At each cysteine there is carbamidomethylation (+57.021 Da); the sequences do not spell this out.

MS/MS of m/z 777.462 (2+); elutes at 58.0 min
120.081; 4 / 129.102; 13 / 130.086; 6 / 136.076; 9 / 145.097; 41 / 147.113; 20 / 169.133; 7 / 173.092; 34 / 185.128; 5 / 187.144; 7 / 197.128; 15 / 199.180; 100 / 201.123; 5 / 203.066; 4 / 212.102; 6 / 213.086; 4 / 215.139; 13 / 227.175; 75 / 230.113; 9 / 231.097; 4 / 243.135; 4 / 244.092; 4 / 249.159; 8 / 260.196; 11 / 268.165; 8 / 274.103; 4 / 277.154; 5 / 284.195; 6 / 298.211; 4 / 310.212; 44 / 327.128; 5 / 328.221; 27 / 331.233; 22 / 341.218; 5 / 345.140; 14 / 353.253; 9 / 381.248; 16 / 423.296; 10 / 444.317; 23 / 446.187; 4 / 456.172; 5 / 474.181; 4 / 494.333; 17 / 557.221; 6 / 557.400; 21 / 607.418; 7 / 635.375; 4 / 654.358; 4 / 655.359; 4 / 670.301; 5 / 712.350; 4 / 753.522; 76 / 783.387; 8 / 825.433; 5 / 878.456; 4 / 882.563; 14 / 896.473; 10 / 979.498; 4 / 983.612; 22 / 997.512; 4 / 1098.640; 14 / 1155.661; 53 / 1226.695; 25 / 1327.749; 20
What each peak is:
- 199.180: a2
- 753.522: y7
- 227.175: b2
- 1155.661: y11
- 310.212: b3-H2O
- 145.097: internal-TA-CO
- 173.092: internal-TA
- 328.221: b3
- 1226.695: y12
- 444.317: y4
- 331.233: y3
- 983.612: y9
- 557.400: y5
- 1327.749: y13
- 147.113: y1
- 494.333: internal-PVLLA
- 381.248: b4-H2O
- 197.128: internal-PV
- 882.563: y8
- 345.140: internal-TAGD
- 1098.640: y10
- 215.139: internal-LT
- 129.102: y1-H2O
- 260.196: y2
- 423.296: internal-PVLL
- 230.113: internal-TAG
- 783.387: b8-H2O
- 187.144: internal-LT-CO
- 607.418: internal-PVLLAL
- 169.133: internal-PV-CO
- 130.086: y1-NH3
- 212.102: internal-TAG-H2O
- 185.128: internal-LA
- 979.498: b10-H2O
- 298.211: internal-LLA
- 244.092: internal-AGD
- 213.086: internal-TE-H2O
- 231.097: internal-TE
- 274.103: internal-GDT
- 997.512: b10
Sequences that fit:
#1 LLTAGDTEPVLLALK, near certain, 99%
PTMs: none | Monoisotopic mass: 1552.9076 Da | Intensity explained: 86% | Neutral mass: 1552.909 Da | Peptide ends: one end was not made by the enzyme | Order taken from the database: P9-V10

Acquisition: Proteins were digested with trypsin. Note that the data were acquired on Q Exactive with HCD fragmentation.